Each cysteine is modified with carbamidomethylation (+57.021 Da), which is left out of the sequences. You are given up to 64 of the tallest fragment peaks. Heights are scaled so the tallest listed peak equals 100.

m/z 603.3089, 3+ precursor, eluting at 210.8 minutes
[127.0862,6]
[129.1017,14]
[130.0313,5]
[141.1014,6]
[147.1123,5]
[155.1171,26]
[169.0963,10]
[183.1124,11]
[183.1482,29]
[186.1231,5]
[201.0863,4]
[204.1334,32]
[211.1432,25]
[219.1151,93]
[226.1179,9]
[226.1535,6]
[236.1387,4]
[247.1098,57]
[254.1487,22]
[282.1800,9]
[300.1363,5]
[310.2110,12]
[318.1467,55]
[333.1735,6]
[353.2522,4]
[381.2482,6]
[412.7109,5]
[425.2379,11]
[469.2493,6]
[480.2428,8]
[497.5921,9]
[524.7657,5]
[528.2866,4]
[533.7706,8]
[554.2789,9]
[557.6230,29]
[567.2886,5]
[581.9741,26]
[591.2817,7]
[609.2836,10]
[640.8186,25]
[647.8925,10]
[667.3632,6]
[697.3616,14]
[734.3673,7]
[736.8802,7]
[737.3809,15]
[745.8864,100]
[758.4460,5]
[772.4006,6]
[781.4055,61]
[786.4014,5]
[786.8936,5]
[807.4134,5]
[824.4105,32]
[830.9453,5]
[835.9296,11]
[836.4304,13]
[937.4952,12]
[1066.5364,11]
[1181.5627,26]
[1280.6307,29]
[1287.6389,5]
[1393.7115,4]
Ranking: no reliable match

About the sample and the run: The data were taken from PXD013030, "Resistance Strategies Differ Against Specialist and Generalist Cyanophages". Sample details: organism: Synechococcus; treatment: cyanophage infection. The digestion used trypsin. The measurements used Q Exactive as the mass spectrometer and HCD for fragmentation.